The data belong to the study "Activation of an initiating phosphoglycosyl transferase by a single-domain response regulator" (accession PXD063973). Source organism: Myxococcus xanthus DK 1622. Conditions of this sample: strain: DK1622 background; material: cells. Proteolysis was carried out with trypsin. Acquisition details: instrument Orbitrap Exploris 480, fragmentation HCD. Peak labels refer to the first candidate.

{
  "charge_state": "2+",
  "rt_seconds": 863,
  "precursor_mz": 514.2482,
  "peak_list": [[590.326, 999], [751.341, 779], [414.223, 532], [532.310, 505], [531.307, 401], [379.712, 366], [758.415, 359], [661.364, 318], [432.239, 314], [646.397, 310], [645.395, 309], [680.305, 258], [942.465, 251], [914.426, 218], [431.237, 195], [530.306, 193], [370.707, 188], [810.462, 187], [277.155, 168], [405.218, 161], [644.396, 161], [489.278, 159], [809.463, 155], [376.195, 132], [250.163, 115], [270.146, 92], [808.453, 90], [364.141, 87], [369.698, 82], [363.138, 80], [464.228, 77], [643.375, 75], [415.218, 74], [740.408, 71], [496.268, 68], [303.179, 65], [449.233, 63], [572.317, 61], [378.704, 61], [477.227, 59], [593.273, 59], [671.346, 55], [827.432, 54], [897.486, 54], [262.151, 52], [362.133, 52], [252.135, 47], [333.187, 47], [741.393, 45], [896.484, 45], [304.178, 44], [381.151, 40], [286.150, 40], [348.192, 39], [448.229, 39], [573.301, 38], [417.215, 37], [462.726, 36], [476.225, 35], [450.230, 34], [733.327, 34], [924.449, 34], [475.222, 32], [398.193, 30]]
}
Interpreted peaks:
262.151 → y2 +SR
333.187 → y3 +A
464.228 → y4 +M
593.273 → y5 +E
680.305 → y6 +S
751.341 → y7 +A
277.155 → b2 +LY
348.192 → b3 +A
733.327 → y7-18
417.215 → b4-18
Best candidate: LYASEMASR
Conf.: 99%
PTMs: none
Precursor mass error: +1.4 ppm
Backbone bonds with an ion: 6 of 8
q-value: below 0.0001
From protein: Cyclohexane-1-carbonyl-CoA dehydrogenase (MXAN_3797, Q1D5U4)
Protein positions: 321-329
Protein's organism: Myxococcus xanthus
Order taken from the database: L1-Y2, S8-R9